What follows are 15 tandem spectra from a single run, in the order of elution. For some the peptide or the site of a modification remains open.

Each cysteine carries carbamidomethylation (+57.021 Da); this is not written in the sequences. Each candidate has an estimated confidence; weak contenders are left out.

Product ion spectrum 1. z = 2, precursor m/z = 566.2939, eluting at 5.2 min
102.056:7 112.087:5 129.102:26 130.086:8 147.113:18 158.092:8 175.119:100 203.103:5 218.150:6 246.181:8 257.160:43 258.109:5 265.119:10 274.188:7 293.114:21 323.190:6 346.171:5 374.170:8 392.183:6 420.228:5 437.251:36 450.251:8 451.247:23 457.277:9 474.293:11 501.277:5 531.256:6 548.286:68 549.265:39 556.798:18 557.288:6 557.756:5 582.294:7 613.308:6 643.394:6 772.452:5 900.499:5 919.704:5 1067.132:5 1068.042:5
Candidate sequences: no reliable match

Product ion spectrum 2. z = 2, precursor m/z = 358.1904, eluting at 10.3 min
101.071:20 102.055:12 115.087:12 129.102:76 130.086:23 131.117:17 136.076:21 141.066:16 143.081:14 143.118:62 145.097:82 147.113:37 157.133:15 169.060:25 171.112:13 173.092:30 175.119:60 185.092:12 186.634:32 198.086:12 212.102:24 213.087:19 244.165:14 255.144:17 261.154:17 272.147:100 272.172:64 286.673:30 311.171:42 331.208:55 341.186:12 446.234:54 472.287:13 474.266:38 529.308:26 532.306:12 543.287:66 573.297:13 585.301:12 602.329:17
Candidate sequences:
#1 TAPDVGR (about even)
Interpreted peaks:
101.071 20 n/a
102.055 12 n/a
115.087 12 n/a
129.102 76 n/a
130.086 23 n/a
131.117 17 n/a
136.076 21 n/a
141.066 16 n/a
143.081 14 n/a
143.118 62 n/a
145.097 82 a2
147.113 37 n/a
157.133 15 n/a
169.060 25 n/a
171.112 13 n/a
173.092 30 b2
175.119 60 y1
185.092 12 n/a
186.634 32 n/a
198.086 12 n/a
212.102 24 n/a
213.087 19 n/a
244.165 14 n/a
255.144 17 n/a
261.154 17 n/a
272.147 100 y5²⁺
272.172 64 n/a
286.673 30 n/a
311.171 42 n/a
331.208 55 y3
341.186 12 n/a
446.234 54 y4
472.287 13 n/a
474.266 38 n/a
529.308 26 n/a
532.306 12 n/a
543.287 66 y5
573.297 13 n/a
585.301 12 n/a
602.329 17 n/a

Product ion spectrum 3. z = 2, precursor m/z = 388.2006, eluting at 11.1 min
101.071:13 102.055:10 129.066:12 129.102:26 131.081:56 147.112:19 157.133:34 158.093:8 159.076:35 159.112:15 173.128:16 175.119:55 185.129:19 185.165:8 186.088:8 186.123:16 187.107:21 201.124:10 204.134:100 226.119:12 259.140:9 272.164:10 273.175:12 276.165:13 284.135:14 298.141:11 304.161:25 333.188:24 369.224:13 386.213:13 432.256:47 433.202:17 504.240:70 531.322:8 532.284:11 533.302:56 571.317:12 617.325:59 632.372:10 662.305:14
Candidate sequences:
#1 SALAEER (more likely than not)
#2 SAIAEER (less likely)
Interpreted peaks for the leading candidate:
101.071 13 n/a
102.055 10 immonium E
129.066 12 n/a
129.102 26 n/a
131.081 56 a2
147.112 19 n/a
157.133 34 n/a
158.093 8 y1-NH3
159.076 35 b2
159.112 15 n/a
173.128 16 n/a
175.119 55 y1
185.129 19 n/a
185.165 8 n/a
186.088 8 n/a
186.123 16 n/a
187.107 21 n/a
201.124 10 n/a
204.134 100 n/a
226.119 12 n/a
259.140 9 n/a
272.164 10 b3
273.175 12 n/a
276.165 13 n/a
284.135 14 n/a
298.141 11 n/a
304.161 25 y2
333.188 24 n/a
369.224 13 n/a
386.213 13 n/a
432.256 47 n/a
433.202 17 y3
504.240 70 y4
531.322 8 n/a
532.284 11 n/a
533.302 56 n/a
571.317 12 n/a
617.325 59 y5
632.372 10 n/a
662.305 14 n/a
Looks chimeric with: GSVTVASR, 2+, precursor 388.72. Ions: y3 333.188, y4 432.256, y5 533.302, y6 632.372

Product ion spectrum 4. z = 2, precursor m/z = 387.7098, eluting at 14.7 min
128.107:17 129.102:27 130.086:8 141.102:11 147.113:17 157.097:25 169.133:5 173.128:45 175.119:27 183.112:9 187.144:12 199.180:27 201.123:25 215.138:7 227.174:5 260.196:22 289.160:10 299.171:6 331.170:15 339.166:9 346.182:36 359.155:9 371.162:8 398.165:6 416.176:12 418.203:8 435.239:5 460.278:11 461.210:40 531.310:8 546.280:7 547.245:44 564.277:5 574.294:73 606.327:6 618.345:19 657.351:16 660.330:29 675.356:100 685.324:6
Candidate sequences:
#1 VTLDNGR (more likely than not)
Interpreted peaks:
128.107 17 n/a
129.102 27 n/a
130.086 8 n/a
141.102 11 n/a
147.113 17 n/a
157.097 25 n/a
169.133 5 n/a
173.128 45 a2
175.119 27 y1
183.112 9 b2-H2O
187.144 12 n/a
199.180 27 n/a
201.123 25 b2
215.138 7 n/a
227.174 5 n/a
260.196 22 n/a
289.160 10 n/a
299.171 6 n/a
331.170 15 n/a
339.166 9 n/a
346.182 36 y3
359.155 9 n/a
371.162 8 n/a
398.165 6 n/a
416.176 12 n/a
418.203 8 n/a
435.239 5 n/a
460.278 11 n/a
461.210 40 y4
531.310 8 n/a
546.280 7 n/a
547.245 44 n/a
564.277 5 n/a
574.294 73 y5
606.327 6 n/a
618.345 19 n/a
657.351 16 n/a
660.330 29 n/a
675.356 100 n/a
685.324 6 n/a

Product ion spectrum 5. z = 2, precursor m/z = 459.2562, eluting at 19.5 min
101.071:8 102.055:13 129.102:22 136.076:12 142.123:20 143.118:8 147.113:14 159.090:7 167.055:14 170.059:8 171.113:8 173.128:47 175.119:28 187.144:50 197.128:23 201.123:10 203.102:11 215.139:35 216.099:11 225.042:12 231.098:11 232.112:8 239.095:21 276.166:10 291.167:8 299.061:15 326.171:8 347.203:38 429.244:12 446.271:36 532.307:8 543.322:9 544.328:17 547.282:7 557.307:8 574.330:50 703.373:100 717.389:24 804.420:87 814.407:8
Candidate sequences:
#1 ITEQVATR (almost certain)
Modifications: none
Interpreted peaks:
101.071 8 immonium Q
102.055 13 immonium E
129.102 22 n/a
136.076 12 n/a
142.123 20 n/a
143.118 8 internal-VA-CO
147.113 14 n/a
159.090 7 n/a
167.055 14 n/a
170.059 8 n/a
171.113 8 internal-VA
173.128 47 n/a
175.119 28 y1
187.144 50 a2
197.128 23 b2-H2O
201.123 10 n/a
203.102 11 internal-TE-CO
215.139 35 b2
216.099 11 n/a
225.042 12 n/a
231.098 11 internal-TE
232.112 8 n/a
239.095 21 n/a
276.166 10 y2
291.167 8 n/a
299.061 15 n/a
326.171 8 b3-H2O
347.203 38 y3
429.244 12 y4-NH3
446.271 36 y4
532.307 8 n/a
543.322 9 n/a
544.328 17 n/a
547.282 7 n/a
557.307 8 y5-NH3
574.330 50 y5
703.373 100 y6
717.389 24 n/a
804.420 87 y7
814.407 8 n/a

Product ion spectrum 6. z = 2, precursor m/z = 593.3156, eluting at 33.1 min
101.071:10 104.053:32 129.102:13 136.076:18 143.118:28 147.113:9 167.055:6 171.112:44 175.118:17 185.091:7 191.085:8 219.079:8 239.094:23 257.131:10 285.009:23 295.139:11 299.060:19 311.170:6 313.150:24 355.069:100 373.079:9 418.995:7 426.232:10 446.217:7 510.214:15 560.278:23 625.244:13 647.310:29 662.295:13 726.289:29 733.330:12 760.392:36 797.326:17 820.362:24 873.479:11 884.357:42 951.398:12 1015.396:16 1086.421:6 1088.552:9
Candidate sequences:
#1 PSQILSPSGSGR (highly likely)
Modifications: none
Interpreted peaks:
101.071 10 immonium Q
104.053 32 n/a
129.102 13 n/a
136.076 18 n/a
143.118 28 n/a
147.113 9 n/a
167.055 6 n/a
171.112 44 n/a
175.118 17 y1
185.091 7 b2
191.085 8 n/a
219.079 8 n/a
239.094 23 n/a
257.131 10 n/a
285.009 23 n/a
295.139 11 b3-H2O
299.060 19 n/a
311.170 6 n/a
313.150 24 b3
355.069 100 n/a
373.079 9 n/a
418.995 7 n/a
426.232 10 b4
446.217 7 n/a
510.214 15 n/a
560.278 23 y6
625.244 13 n/a
647.310 29 y7
662.295 13 n/a
726.289 29 n/a
733.330 12 n/a
760.392 36 y8
797.326 17 n/a
820.362 24 n/a
873.479 11 y9
884.357 42 n/a
951.398 12 n/a
1015.396 16 n/a
1086.421 6 n/a
1088.552 9 n/a

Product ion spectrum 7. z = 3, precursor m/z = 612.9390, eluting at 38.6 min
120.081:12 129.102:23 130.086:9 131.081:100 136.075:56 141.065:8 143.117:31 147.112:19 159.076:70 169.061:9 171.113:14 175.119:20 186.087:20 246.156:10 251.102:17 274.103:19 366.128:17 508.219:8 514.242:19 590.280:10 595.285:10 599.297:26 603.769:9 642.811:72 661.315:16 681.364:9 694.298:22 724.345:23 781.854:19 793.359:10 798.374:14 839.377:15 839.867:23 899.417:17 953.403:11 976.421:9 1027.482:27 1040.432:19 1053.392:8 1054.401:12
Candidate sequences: no confident match

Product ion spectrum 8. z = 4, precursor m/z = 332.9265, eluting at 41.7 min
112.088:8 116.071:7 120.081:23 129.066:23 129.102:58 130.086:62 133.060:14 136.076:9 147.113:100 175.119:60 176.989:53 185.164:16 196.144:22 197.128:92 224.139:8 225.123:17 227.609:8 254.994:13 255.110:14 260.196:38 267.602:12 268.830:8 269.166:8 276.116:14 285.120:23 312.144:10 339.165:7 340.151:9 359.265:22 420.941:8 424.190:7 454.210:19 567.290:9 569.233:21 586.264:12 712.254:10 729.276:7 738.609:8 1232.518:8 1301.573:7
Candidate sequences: unknown

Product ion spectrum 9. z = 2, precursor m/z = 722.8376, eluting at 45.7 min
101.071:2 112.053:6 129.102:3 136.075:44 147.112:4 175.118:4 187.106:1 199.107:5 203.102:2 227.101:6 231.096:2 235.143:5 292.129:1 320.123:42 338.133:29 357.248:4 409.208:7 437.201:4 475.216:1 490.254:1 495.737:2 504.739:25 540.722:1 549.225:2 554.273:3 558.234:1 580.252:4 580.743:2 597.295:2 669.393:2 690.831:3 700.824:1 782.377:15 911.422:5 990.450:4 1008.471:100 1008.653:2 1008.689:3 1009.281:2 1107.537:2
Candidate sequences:
#1 SSYVPEGGATAYSR (highly likely)
Modifications: none
Interpreted peaks:
101.071 2 n/a
112.053 6 n/a
129.102 3 n/a
136.075 44 immonium Y
147.112 4 n/a
175.118 4 y1
187.106 1 n/a
199.107 5 internal-PE-CO
203.102 2 n/a
227.101 6 internal-PE
231.096 2 n/a
235.143 5 n/a
292.129 1 n/a
320.123 42 b3-H2O
338.133 29 b3
357.248 4 n/a
409.208 7 a4
437.201 4 b4
475.216 1 n/a
490.254 1 n/a
495.737 2 y10-H2O²⁺
504.739 25 y10²⁺
540.722 1 n/a
549.225 2 n/a
554.273 3 y11²⁺
558.234 1 n/a
580.252 4 n/a
580.743 2 n/a
597.295 2 y5
669.393 2 n/a
690.831 3 n/a
700.824 1 n/a
782.377 15 y8
911.422 5 y9
990.450 4 n/a
1008.471 100 y10
1008.653 2 n/a
1008.689 3 n/a
1009.281 2 n/a
1107.537 2 y11

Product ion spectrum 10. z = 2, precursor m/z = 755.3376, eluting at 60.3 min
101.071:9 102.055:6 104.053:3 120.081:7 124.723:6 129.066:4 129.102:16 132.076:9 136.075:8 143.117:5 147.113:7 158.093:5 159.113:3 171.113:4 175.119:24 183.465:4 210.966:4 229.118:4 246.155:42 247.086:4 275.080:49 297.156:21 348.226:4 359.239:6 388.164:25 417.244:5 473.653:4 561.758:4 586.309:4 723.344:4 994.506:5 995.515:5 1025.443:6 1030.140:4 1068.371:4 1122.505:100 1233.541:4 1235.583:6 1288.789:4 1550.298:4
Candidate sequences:
#1 NCIPSMSTSDIER (highly likely)
Modifications: only the fixed ones
Interpreted peaks:
101.071 9 n/a
102.055 6 immonium E
104.053 3 immonium M
120.081 7 n/a
124.723 6 n/a
129.066 4 n/a
129.102 16 n/a
132.076 9 n/a
136.075 8 n/a
143.117 5 n/a
147.113 7 n/a
158.093 5 y1-NH3
159.113 3 n/a
171.113 4 n/a
175.119 24 y1
183.465 4 n/a
210.966 4 n/a
229.118 4 internal-DI
246.155 42 n/a
247.086 4 a2
275.080 49 b2
297.156 21 n/a
348.226 4 n/a
359.239 6 n/a
388.164 25 b3
417.244 5 y3
473.653 4 n/a
561.758 4 y10²⁺
586.309 4 n/a
723.344 4 n/a
994.506 5 n/a
995.515 5 n/a
1025.443 6 n/a
1030.140 4 n/a
1068.371 4 n/a
1122.505 100 y10
1233.541 4 n/a
1235.583 6 y11
1288.789 4 n/a
1550.298 4 n/a

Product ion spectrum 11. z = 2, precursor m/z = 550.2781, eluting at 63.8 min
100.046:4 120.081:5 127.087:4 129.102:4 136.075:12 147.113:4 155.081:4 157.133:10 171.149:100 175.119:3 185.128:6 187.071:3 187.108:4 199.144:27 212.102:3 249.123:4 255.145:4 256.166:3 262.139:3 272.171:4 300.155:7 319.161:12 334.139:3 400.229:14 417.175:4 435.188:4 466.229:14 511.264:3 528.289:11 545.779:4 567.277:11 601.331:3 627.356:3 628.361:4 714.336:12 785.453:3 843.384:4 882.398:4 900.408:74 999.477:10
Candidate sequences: no peptide assigned
Some peaks fit a peptide that may have been co-isolated: VVGEFTFGDK, 2+, precursor 549.78. Ions: y1 147.113, b2 199.144, b3 256.166, y2 262.139, y3 319.161, y4 466.229, y5 567.277, y7 843.384, y8 900.408, y9 999.477

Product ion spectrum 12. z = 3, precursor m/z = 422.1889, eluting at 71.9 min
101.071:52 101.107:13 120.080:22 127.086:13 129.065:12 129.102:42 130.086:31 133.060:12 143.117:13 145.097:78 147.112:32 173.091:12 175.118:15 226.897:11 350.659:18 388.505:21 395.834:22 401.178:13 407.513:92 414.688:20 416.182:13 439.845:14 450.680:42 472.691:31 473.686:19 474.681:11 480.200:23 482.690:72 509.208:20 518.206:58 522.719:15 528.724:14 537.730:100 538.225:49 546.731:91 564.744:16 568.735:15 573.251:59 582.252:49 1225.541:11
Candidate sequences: unknown

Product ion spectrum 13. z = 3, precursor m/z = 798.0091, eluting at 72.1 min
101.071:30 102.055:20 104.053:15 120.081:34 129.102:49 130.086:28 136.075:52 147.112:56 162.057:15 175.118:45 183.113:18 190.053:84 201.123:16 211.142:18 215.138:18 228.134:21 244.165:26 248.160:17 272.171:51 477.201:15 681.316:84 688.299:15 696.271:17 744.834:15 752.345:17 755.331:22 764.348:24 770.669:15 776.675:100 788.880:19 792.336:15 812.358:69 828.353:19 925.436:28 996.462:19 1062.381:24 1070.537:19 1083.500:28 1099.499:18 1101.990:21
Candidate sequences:
#1 (+42.01)-M(+15.99)M(+15.99)DDDRKDVESAIMGGYQEK (highly likely)
Modifications: acetylation on the N-terminus, oxidation on M1 and oxidation on M2
Interpreted peaks:
101.071 30 immonium Q
102.055 20 immonium E
104.053 15 immonium M
120.081 34 n/a
129.102 49 y1-H2O
130.086 28 y1-NH3
136.075 52 immonium Y
147.112 56 y1
162.057 15 a1
175.118 45 n/a
183.113 18 n/a
190.053 84 b1
201.123 16 n/a
211.142 18 n/a
215.138 18 n/a
228.134 21 n/a
244.165 26 n/a
248.160 17 n/a
272.171 51 n/a
477.201 15 n/a
681.316 84 y6
688.299 15 n/a
696.271 17 n/a
744.834 15 n/a
752.345 17 n/a
755.331 22 n/a
764.348 24 n/a
770.669 15 n/a
776.675 100 precursor-CH4SO³⁺
788.880 19 n/a
792.336 15 precursor-NH3³⁺
812.358 69 y7
828.353 19 n/a
925.436 28 y8
996.462 19 y9
1062.381 24 n/a
1070.537 19 n/a
1083.500 28 y10
1099.499 18 n/a
1101.990 21 y19²⁺

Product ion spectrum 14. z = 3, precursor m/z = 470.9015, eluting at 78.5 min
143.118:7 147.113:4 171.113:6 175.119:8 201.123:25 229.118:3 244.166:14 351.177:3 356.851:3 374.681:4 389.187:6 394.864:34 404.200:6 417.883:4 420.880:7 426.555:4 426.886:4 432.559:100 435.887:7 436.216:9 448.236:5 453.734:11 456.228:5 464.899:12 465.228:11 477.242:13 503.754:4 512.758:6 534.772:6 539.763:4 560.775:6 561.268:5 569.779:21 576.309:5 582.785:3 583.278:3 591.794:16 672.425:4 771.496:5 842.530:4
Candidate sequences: unidentified

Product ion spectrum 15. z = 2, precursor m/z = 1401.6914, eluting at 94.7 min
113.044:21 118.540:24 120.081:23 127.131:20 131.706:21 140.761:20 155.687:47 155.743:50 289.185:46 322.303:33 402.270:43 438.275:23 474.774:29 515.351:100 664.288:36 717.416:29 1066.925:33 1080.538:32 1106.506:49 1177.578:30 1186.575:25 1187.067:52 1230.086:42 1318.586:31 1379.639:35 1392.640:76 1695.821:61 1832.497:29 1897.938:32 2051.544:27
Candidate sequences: not identified

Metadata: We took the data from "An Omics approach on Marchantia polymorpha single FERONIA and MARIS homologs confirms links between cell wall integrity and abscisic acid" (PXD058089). The sample analysed here came from Marchantia polymorpha. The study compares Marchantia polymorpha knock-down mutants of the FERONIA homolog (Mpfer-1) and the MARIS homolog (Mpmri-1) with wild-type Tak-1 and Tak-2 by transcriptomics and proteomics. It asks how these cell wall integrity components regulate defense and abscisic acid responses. The sample: run type: fraction series; material: thallus with rhizoids; pooled conditions: Tak-1, Tak-2, Mpfer-1, Mpmri-1; extract: strong cation exchange fractionation; fraction: SCX fraction 5. Proteins were cut into peptides with trypsin. Data were collected with HCD fragmentation on Q Exactive Plus.